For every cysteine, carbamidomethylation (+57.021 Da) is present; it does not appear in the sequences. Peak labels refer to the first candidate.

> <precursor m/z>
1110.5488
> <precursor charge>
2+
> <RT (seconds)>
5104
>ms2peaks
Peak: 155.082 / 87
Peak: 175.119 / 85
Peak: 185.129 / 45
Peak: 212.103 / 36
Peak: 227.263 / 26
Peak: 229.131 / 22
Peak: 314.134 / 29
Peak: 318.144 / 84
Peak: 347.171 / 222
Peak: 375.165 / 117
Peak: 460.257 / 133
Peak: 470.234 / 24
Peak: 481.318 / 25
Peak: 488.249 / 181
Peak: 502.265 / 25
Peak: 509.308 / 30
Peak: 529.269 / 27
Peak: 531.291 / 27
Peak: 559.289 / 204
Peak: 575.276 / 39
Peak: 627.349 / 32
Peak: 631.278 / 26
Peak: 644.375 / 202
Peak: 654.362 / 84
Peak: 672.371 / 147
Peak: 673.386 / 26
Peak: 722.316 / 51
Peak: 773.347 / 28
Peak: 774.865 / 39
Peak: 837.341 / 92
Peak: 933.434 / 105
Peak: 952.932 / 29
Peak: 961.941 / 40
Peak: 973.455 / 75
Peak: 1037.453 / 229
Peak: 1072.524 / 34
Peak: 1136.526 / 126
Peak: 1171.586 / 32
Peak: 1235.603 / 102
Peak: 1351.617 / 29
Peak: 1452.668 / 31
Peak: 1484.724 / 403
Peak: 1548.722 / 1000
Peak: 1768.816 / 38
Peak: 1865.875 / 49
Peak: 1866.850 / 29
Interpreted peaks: y1 +R at 175.119, y4 +PSE at 488.249, y5 +S at 575.276, y6 +M(+15.99) at 722.316, y7 +D at 837.341, y9 +SL at 1037.453, y10 +V at 1136.526, y11 +V at 1235.603, y14 +PTD at 1548.722, y14++ at 774.865, y16 +GY at 1768.816, y17 +P at 1865.875, y17++ at 933.434, y18++ +G at 961.941, b2 +LA at 185.129, b6 at 509.308, b7 +Y at 672.371, y4-H2O at 470.234, y7-CH4SO at 773.347, y9-CH4SO at 973.455, y10-CH4SO at 1072.524, y14-CH4SO at 1484.724, y18-H2O++ at 952.932, b7-H2O at 654.362, a7 at 644.375, int. GP at 155.082, int. GPG at 212.103, int. PTD at 314.134, int. PGY at 318.144, int. GPGY at 375.165
Top hit: LAIGPGYPTDVVSLDM(+15.99)SPSER (near certain)
Calculated mass: 2219.0780 Da; Mass error: +2.3 ppm; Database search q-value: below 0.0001; From protein: Fructose-1,6-bisphosphatase (Pden_1876, A1B377); Observed mass: 2219.083 Da

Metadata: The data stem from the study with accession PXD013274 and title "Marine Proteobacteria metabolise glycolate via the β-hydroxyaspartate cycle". This sample is of Paracoccus denitrificans PD1222 origin. Recorded for this sample: strain: PD1222; material: cells; time: mid-exponential phase; extract: SDS lysate, tryptic peptides (SP3). Protease used: trypsin. The instrument was Q Exactive.